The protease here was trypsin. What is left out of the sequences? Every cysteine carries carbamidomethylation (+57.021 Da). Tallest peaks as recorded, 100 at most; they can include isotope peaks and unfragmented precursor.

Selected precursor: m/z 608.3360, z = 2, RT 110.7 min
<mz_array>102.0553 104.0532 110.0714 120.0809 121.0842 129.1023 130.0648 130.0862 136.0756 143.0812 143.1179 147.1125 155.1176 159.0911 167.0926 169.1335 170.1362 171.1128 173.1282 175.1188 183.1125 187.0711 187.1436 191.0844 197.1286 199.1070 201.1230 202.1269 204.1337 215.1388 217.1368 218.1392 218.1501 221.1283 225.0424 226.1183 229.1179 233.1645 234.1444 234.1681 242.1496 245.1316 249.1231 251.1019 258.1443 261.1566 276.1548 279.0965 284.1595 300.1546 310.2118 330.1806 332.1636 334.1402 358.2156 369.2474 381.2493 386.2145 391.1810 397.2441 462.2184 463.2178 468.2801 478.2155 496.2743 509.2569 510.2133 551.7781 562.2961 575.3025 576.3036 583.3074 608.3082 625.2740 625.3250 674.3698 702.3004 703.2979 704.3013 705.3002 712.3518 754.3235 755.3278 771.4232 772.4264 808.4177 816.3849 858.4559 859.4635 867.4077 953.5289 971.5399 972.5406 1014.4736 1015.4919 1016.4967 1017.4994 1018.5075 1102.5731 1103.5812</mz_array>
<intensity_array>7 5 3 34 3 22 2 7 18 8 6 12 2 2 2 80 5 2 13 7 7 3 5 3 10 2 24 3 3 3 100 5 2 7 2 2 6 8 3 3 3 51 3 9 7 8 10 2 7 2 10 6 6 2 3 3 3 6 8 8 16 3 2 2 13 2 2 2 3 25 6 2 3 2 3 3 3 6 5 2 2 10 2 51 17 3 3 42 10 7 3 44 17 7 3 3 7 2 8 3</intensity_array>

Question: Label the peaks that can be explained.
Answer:
102.0553 imm E
104.0532 imm M
129.1023 y1-H2O+
130.0862 y1-NH3+
147.1125 y1+
169.1335 PV-CO internal
170.1362 PV-CO internal iso1
173.1282 LS-CO internal
183.1125 LS-H2O internal
187.0711 AN(+0.98) internal
197.1286 PV internal
201.1230 LS internal
202.1269 LS internal iso1
217.1368 a2+
218.1392 a2+ iso1
245.1316 b2+
258.1443 y2-H2O+
276.1548 y2+
284.1595 SPV internal
300.1546 LAN(+0.98) internal
310.2118 PVL internal
332.1636 MLS internal
358.2156 b3+
381.2493 PVLA internal
386.2145 y7++
391.1810 y3+
397.2441 LSPV internal
462.2184 y4+
463.2178 y4+ iso1
496.2743 PVLAN(+0.98) internal
575.3025 y5+
576.3036 y5+ iso1
674.3698 y6+
771.4232 y7+
772.4264 y7+ iso1
858.4559 y8+
859.4635 y8+ iso1
953.5289 y9-H2O+
971.5399 y9+
972.5406 y9+ iso1
1102.5731 y10+
1103.5812 y10+ iso1

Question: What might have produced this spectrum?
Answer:
1) IMLSPVLAN(+0.98)EK (firm, 99%)

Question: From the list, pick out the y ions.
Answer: y1, y2, y3, y4, y5, y6, y7, y8, y9 and y10.

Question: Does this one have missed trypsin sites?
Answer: Zero missed sites.

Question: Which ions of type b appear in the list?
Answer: b2 and b3.

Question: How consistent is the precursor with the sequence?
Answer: The m/z calculates to 608.3363, so the error is -0.5 ppm.